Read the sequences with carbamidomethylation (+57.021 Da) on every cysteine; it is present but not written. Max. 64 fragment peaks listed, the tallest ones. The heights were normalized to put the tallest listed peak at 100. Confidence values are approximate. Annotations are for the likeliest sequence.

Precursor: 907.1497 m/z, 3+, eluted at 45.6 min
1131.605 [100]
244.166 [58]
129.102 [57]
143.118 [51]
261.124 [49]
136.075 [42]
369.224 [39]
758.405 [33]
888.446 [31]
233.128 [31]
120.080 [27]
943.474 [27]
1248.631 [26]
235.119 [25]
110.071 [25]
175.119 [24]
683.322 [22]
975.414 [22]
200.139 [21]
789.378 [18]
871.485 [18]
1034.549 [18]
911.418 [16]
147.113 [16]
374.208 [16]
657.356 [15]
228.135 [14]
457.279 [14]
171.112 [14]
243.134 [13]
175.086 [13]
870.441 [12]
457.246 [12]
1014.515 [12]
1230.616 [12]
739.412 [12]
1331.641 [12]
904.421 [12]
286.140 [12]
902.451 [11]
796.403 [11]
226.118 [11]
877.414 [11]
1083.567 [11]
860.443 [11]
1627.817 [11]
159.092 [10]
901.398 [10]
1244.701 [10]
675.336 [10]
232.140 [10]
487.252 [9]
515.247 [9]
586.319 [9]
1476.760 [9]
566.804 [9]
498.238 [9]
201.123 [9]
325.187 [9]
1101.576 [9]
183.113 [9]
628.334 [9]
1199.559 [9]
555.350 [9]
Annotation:
y1-H2O	129.10
imm Y	136.08
y1	147.11
b2-NH3	183.11
b2	200.14
y2	244.17
internal NLP	325.19
internal LPY	374.21
y5	457.28
b5	555.35
y6	586.32
y7	657.36
internal PYITAE	675.34
y8	758.41
y9	871.49
y10	1034.55
b11-H2O	1101.58
y11	1131.61
b12-H2O	1230.62
b12	1248.63
Candidate: AKIELSSTTSTEINLPYITAEGGVPK [near certain]
Precursor error: -2.0 ppm; Matched intensity: 40%; Backbone bonds with an ion: 12 of 25; Source protein: Chaperone protein DnaK (dnaK, A0A2G8I9B2); Protein positions: 262-287; Observed mass: 2718.427 Da

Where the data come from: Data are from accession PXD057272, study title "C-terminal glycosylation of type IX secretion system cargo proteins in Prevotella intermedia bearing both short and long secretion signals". Sample: Prevotella intermedia ATCC 25611 = DSM 20706. Recorded for this sample: strain: ATCC 25611; medium: brain-heart infusion and tryptic soy broth with hemin, vitamin K and cysteine; time: 24 h growth. Digestion: trypsin. For these measurements the instrument was Orbitrap Fusion Lumos.